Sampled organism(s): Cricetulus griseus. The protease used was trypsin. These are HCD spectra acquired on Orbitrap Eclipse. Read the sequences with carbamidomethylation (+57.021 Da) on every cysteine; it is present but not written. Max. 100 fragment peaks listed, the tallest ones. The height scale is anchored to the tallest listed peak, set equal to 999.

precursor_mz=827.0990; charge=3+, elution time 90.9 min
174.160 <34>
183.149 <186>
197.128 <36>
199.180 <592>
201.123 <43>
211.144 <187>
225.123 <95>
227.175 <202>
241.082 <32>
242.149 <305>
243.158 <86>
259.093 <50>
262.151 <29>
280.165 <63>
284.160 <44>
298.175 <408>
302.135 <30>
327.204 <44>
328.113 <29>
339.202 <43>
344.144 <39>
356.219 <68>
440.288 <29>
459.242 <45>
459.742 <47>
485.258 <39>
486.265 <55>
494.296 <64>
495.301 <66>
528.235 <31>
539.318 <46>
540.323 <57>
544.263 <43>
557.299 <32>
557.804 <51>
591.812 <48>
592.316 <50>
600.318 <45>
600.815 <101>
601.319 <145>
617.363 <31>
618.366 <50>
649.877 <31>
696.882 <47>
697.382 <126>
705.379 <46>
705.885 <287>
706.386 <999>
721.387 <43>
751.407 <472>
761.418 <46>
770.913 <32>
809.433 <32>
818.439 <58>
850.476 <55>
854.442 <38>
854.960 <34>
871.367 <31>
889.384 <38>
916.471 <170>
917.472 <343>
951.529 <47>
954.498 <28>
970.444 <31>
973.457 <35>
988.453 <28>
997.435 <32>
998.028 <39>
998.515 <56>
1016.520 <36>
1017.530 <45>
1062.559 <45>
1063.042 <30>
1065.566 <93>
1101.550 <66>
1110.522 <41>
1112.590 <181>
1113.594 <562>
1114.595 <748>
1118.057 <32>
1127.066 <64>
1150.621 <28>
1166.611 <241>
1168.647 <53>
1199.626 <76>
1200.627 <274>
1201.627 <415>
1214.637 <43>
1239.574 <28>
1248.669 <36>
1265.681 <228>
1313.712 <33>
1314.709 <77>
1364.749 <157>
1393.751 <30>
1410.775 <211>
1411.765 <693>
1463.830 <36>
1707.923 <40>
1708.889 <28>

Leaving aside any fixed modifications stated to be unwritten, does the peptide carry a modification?
None to report.

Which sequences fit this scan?
LIEESSIDEVVVTNTVPHELQK
How sure: confident, 99%

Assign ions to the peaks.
[(751.407, "y6"), (850.476, "y7"), (951.529, "y8"), (1065.566, "y9"), (1166.611, "y10"), (1265.681, "y11"), (1364.749, "y12"), (1463.830, "y13"), (1707.923, "y15"), (854.442, "y15++"), (954.498, "y17++"), (998.028, "y18++"), (1062.559, "y19++"), (1127.066, "y20++"), (227.175, "b2"), (356.219, "b3"), (485.258, "b4"), (1214.637, "b11"), (1248.669, "y11-NH3"), (1118.057, "y20-H2O++"), (199.180, "a2"), (280.165, "int(TVP-H2O)"), (298.175, "int(TVP)"), (344.144, "int(DEV)")]
Looks chimeric with: LQPLSPVPSDIEISR/2 at m/z 825.95, with b2 242.149, y2 262.151, b3 339.202, b5 539.318, y5 617.363, y8 916.471, y10 1112.590, y11 1199.626